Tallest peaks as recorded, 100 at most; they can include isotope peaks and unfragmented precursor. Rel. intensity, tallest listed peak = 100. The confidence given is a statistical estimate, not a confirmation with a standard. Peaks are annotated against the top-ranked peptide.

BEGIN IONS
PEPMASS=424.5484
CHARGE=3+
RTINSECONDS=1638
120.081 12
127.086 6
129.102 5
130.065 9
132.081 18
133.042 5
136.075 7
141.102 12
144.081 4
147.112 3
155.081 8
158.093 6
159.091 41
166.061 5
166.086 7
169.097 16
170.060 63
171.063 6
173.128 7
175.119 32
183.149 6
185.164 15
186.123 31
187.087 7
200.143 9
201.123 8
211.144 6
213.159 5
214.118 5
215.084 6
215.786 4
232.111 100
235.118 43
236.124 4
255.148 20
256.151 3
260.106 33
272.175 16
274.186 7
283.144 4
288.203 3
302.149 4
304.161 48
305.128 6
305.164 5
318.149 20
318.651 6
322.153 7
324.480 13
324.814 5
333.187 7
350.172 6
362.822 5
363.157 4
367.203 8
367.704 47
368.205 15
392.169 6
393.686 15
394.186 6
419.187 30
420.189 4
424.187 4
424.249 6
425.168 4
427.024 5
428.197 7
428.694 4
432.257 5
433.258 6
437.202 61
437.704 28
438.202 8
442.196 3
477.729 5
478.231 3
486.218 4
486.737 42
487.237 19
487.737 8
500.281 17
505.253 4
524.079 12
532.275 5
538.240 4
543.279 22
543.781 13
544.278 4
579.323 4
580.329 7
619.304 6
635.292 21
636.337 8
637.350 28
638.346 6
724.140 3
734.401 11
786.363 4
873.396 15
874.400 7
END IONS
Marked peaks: y1 +R 175.119, y3 +GC(cam) 392.169, y4 +L 505.253, y5(2+) +H(cam) 350.172, y6 +S 786.363, y6(2+) 393.686, y7 +S 873.396, y7(2+) 437.202, y8(2+) +V 486.737, y9(2+) +L 543.279, y1-NH3 158.093, y7-H2O(2+) 428.197, y8-H2O(2+) 477.729, a2 272.175, C(cam) immonium 133.042, W immonium 159.091, y6(2+)+i 394.186, y7-H2O(2+)+i 428.694, y7(2+)+i 437.704, y7(2+)+2i 438.202, y8-H2O(2+)+i 478.231, y8(2+)+i 487.237, y8(2+)+2i 487.737, y9(2+)+i 543.781, y9(2+)+2i 544.278, y7+i 874.400
Putative peptide: WLVSSH(cam)LGC(cam)R 0.90
Monoisotopic mass: 1270.6241 Da
Error: -0.6 ppm
Source protein: Mucin-2 (Fcgbpl1, E9PVG8)
Residues: 616-625
Species: Mus musculus
Residues whose order the peaks leave open: G8-C9

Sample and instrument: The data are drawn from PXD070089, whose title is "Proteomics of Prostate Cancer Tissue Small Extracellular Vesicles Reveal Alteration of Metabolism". Sample source (organism): Mus musculus. Digestion of the proteins employed trypsin. Fragmentation by HCD; spectra measured on Q Exactive HF.